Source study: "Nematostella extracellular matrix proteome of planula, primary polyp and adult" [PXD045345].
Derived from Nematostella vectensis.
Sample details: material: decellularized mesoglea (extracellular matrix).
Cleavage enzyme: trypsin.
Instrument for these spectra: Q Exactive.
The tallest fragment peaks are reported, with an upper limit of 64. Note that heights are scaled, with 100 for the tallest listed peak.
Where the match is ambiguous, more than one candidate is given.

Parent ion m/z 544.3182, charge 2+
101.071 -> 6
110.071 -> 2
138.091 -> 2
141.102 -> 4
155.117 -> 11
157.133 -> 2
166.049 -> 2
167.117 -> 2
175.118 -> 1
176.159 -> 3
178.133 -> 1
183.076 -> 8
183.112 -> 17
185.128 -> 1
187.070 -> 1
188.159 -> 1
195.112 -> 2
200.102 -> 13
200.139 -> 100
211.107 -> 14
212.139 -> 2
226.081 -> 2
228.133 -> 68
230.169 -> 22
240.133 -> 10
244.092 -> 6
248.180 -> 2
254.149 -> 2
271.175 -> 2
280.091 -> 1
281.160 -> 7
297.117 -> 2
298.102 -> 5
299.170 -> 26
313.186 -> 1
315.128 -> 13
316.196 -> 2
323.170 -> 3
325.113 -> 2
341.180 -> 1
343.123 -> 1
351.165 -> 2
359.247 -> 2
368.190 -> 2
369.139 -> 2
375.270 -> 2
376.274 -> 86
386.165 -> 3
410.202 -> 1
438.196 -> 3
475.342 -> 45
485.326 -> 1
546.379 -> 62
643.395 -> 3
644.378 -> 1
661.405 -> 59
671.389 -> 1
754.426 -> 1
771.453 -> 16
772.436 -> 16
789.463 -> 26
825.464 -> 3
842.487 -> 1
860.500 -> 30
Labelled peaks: y1 +K[TMT6plex] 376.274 | y2 +V 475.342 | y3 +A 546.379 | y4 +D 661.405 | y5 +Q 789.463 | y6 +A 860.500 | b2 +NL 228.133 | b3 +A 299.170 | y1-NH3 359.247 | y4-H2O 643.395 | y4-NH3 644.378 | y5-H2O 771.453 | y5-NH3 772.436 | y6-H2O 842.487 | b2-NH3 211.107 | b3-H2O 281.160 | b4-NH3 410.202 | a2 200.139 | a3 271.175 | int(LA-CO) 157.133 | int(LA) 185.128 | int(DA) 187.070 | int(AQ) 200.102 | int(QD) 244.092 | int(LAQ) 313.186 | int(AQD) 315.128 | int(AQDA) 386.165 | imm Q 101.071 | intact tag 230.169
Putative peptide: NLAQDAVK[TMT6plex]
Chance of being right: 0.99
Close rivals: none close
Modifications: a TMT 6/10/11-plex tag on K8
Chemical formula: C44[13C]4H83N12[15N]O15
Precursor error: -1.6 ppm
Explained intensity: 85%
Bond coverage: 6 of 7
Species: Nematostella vectensis
Order not shown by the fragments: N1-L2